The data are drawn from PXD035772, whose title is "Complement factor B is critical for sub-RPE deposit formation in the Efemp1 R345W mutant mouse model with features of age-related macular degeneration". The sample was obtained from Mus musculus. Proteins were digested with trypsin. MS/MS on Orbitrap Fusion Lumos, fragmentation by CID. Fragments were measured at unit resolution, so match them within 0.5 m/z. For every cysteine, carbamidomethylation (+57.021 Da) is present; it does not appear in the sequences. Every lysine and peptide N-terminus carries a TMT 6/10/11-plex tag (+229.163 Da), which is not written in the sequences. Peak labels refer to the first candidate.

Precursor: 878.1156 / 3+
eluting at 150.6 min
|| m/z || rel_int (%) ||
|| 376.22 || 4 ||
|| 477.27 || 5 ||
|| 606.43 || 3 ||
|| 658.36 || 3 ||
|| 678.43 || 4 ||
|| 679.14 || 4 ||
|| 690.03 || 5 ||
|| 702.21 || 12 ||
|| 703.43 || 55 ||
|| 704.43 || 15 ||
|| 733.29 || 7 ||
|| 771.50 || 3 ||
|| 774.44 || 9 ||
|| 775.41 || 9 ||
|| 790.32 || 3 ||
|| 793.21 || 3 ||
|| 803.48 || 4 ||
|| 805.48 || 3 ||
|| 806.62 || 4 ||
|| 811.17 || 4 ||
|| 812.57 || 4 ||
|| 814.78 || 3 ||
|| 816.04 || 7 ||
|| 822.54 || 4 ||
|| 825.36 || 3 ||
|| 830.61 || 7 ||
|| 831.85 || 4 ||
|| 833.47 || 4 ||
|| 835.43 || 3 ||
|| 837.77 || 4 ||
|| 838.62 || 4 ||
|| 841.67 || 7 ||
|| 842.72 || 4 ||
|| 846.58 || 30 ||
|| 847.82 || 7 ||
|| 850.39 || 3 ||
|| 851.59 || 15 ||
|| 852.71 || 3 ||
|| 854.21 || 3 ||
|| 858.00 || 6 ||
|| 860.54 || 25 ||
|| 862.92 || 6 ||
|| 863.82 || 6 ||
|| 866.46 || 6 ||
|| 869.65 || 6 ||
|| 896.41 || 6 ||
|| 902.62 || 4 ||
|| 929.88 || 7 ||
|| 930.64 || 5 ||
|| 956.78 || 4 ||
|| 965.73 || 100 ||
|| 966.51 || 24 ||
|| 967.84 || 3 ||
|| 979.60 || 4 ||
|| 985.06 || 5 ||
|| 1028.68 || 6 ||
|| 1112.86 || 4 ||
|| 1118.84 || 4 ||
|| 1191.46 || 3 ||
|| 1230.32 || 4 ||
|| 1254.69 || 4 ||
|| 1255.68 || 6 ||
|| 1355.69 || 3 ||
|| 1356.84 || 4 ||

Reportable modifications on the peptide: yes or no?
No reportable modification.

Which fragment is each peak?
- 376.22: y1
- 477.27: y2
- 606.43: y3
- 703.43: y4
- 774.44: y5
- 902.62: y6
- 690.03: y10++
- 733.29: b4
- 896.41: b5
- 1254.69: b9
- 1355.69: b10
- 965.73: b15++
- 704.43: y4 isotope

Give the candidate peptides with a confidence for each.
FDQLYGSTITSCQQAPETK
Est. probability: 99%

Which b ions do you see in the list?
b4, b5, b9, b10 and b15.

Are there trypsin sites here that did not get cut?
Missed sites: 0.

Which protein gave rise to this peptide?
Teneurin-4 (Tenm4, Q3UHK6), residues 2541 to 2559.

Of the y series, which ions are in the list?
y1, y2, y3, y4, y5, y6 and y10.